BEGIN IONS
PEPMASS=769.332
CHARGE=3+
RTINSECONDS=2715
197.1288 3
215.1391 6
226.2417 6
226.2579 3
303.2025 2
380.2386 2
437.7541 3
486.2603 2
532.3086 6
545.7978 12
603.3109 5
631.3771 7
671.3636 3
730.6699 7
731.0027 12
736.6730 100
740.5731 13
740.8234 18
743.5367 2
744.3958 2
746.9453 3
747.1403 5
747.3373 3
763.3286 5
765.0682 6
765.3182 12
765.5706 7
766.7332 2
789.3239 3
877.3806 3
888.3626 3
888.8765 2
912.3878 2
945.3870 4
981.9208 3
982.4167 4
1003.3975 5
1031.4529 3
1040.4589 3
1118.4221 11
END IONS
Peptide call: KGTQQDDDDDFS(+79.97)DKVSAAGVK
Confidence: confident, 99%
Calculated mass: 2304.9747 Da; Precursor neutral mass: 2304.974 Da; Stretches of unproven order: K1-D8, F11-S12, S16-A18, G19-K21
Interpreted peaks: y3 303.20; y8^2 380.24; y9^2 437.75; y6 532.31; y11-H3PO4^2 545.80; y12-H3PO4^2 603.31; y7 631.38; parent-H3PO4^3 736.67; parent-H2O^3 763.33; b14-H3PO4^2 789.32; b8 888.36; b19-H3PO4^2 981.92; b19-H3PO4^2 13C 982.42; b9 1003.40; b20-H3PO4^2 1031.45; y20-H3PO4^2 1040.46; b10 1118.42

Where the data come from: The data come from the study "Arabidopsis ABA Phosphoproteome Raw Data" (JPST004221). This sample is of Arabidopsis thaliana origin. Experimental condition: strain: Col-0; genotype: wild type; material: root; treatment: abscisic acid (ABA); dose: 50 µM; time: 0 min; extract: phosphopeptide enrichment (HAMMOC). Protease: trypsin. Fragmentation: HCD; instrument: Q Exactive.